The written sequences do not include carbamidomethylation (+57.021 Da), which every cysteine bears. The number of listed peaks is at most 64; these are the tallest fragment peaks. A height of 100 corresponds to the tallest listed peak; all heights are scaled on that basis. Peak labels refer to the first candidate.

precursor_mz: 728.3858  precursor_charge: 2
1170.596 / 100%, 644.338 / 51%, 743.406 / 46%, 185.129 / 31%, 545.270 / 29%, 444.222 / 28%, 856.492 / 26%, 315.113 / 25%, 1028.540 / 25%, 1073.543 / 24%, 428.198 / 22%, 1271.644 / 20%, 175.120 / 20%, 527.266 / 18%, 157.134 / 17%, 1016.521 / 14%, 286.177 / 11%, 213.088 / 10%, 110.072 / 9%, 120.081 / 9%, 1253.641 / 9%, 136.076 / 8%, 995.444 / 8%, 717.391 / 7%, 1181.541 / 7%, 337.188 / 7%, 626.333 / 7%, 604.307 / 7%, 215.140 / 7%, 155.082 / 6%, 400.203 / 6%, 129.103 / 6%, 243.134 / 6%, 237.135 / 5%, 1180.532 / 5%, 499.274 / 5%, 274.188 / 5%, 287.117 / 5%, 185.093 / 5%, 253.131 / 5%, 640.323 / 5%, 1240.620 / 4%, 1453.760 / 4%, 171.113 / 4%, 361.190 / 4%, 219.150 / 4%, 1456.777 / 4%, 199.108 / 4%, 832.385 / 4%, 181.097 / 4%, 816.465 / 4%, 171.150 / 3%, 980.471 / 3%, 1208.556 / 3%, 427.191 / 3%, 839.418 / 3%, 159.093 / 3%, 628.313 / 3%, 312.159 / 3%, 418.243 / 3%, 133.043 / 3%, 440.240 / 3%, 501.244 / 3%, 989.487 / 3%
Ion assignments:
175.120,y1
444.222,y4
545.270,y5
644.338,y6
743.406,y7
856.492,y8
1016.521,y9
1073.543,y10
1170.596,y11
1271.644,y12
185.129,b2
286.177,b3
427.191,y4-NH3
626.333,y6-H2O
1253.641,y12-H2O
157.134,a2
155.082,int PG
171.113,int TP-CO
181.097,int TP-H2O
199.108,int TP
215.140,int LT
315.113,int PGC
428.198,int PGCL
527.266,int PGCLV
133.043,imm(C(cam))
Sequences that fit:
#1 ALTPGCLVVTPGDR | high
Mods: only the fixed ones | Molecular formula: C62H106N18O20S | Theoretical neutral mass: 1454.7551 Da | Backbone bonds with an ion: 10 of 13 | Neutral mass: 1454.757 Da | Residues the ladder does not order: A1-L2, P11-D13

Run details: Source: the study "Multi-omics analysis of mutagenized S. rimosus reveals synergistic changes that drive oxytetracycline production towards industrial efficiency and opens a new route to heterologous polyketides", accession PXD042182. In terms of species, the sample is from Streptomyces rimosus subsp. rimosus. Experimental condition: material: cells. Protease used: trypsin. The data come from Q Exactive HF. Fragment m/z values are singly charged equivalents where a charge could be assigned, and as recorded otherwise.